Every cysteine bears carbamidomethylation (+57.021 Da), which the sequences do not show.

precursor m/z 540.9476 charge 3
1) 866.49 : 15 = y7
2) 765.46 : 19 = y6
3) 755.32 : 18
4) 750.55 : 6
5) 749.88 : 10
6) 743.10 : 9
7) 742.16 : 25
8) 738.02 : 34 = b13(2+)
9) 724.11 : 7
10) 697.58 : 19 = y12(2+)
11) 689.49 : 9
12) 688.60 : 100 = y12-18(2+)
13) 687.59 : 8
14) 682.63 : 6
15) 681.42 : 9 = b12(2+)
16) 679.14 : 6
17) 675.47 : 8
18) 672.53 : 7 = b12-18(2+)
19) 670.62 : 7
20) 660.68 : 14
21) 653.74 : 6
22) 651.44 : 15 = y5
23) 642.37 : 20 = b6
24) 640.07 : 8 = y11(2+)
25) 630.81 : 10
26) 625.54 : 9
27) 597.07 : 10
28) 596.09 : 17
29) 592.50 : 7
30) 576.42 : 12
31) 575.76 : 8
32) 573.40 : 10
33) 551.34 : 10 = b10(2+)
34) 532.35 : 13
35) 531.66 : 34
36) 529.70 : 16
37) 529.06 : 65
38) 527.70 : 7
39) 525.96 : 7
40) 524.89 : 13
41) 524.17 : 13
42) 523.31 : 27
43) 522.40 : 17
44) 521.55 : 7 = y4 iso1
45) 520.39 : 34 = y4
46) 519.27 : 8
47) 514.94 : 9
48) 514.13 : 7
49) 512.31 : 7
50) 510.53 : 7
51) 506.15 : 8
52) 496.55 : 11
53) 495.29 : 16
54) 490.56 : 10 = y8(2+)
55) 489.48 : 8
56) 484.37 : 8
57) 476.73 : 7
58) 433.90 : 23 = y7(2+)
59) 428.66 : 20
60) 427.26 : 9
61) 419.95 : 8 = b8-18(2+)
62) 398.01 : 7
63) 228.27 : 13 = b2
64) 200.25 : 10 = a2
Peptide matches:
- NLDVEALTNMPYLK (confidence 99%)
Modifications: none | Monoisotopic mass: 1619.8229 Da | Measured neutral mass: 1619.821 Da | Residues whose order the peaks leave open: N1-L2, V4-A6, P11-Y12

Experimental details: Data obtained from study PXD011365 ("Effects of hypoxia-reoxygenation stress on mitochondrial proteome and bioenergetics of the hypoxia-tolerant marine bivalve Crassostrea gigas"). Material from Magallana gigas was analysed. Experimental condition: material: gill mitochondria; extract: phosphoprotein-enriched mitochondrial proteins. The protease used was trypsin. Fragments were measured at unit resolution, so match them within 0.5 m/z.